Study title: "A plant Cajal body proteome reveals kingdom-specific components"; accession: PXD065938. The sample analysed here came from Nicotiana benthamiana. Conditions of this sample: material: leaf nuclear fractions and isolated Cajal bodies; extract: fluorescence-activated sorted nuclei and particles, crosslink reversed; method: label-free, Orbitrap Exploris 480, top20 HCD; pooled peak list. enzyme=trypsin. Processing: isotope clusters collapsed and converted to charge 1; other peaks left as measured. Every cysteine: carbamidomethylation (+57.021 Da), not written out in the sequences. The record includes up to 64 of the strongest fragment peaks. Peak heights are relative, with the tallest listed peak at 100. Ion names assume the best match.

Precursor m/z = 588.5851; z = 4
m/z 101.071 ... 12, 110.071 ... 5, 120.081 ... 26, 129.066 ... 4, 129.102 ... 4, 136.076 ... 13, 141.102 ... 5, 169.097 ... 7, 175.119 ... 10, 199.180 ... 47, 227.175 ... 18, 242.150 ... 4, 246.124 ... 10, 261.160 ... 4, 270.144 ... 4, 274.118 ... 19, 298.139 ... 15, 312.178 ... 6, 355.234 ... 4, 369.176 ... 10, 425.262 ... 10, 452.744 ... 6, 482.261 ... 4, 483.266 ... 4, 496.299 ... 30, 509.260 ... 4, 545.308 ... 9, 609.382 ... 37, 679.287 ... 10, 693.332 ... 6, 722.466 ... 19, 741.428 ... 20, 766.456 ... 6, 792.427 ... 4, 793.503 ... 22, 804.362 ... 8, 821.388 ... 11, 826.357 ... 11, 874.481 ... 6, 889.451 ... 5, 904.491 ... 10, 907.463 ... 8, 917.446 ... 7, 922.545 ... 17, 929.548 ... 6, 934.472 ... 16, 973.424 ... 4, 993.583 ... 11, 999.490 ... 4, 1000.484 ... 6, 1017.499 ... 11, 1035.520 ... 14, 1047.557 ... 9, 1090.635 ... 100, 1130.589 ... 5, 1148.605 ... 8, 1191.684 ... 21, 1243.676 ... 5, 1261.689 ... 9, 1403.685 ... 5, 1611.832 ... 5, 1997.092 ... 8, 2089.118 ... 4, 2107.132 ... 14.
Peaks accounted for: 101.071 (immonium Q) | 110.071 (immonium H) | 141.102 (int PA-CO) | 169.097 (int PA) | 175.119 (y1) | 199.180 (a2) | 227.175 (b2) | 242.150 (int LQ) | 270.144 (int TPA) | 298.139 (int PAE) | 312.178 (y2) | 355.234 (b3) | 369.176 (int PAEA) | 425.262 (y3) | 482.261 (b5-NH3) | 496.299 (y4) | 609.382 (y5) | 722.466 (y6) | 793.503 (y7) | 922.545 (y8) | 993.583 (y9) | 1047.557 (b11) | 1090.635 (y10) | 1191.684 (y11) | 1243.676 (b13-H2O) | 1261.689 (b13) | 1997.092 (y20) | 2107.132 (y21-H2O)
Best candidate: ILQGSAHSGPVLTPAEALIAIHR
Confidence: 99%
Share of listed intensity explained: 60%
Bonds covered: 14 of 22
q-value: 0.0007
Measured neutral mass: 2350.311 Da